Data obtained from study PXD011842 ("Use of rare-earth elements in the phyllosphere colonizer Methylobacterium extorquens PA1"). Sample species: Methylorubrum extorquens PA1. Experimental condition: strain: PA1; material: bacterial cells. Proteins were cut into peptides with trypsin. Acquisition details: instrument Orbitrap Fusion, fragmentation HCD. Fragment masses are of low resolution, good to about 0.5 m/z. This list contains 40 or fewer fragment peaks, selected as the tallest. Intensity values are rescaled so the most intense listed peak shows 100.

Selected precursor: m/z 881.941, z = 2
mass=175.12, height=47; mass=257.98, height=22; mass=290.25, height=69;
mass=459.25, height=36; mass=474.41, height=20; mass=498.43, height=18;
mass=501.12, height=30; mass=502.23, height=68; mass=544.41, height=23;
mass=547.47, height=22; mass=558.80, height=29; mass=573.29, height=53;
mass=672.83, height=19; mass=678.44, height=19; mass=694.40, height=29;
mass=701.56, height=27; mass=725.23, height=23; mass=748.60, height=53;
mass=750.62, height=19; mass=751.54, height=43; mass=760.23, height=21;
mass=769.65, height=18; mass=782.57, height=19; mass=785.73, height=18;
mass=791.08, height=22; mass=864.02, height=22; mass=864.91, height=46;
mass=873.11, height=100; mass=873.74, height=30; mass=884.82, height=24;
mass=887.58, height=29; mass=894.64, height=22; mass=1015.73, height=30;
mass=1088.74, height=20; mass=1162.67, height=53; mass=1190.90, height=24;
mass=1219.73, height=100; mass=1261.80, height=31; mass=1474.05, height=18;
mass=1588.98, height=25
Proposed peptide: GKGTSIGFGASVQAPDDR
Assignment confidence: confident
Competing matches: nothing close
Molecular formula: C74H119N23O27
Theoretical neutral mass: 1761.8646 Da
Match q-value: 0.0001
Source protein: ATP-dependent Clp protease ATP-binding subunit ClpX (clpX, A9W5F6)
Position in protein: 261-278
Organism: Methylorubrum extorquens
Fragment annotation:
mz,ion
175.12,y1
290.25,y2
502.23,y4
544.41,b6
573.29,y5
701.56,y6
748.60,b8
782.57,y7-H2O
873.11,prec-H2O^2
887.58,y8
1015.73,y10
1162.67,y11
1190.90,b13
1219.73,y12
1261.80,b14
1474.05,b16
1588.98,b17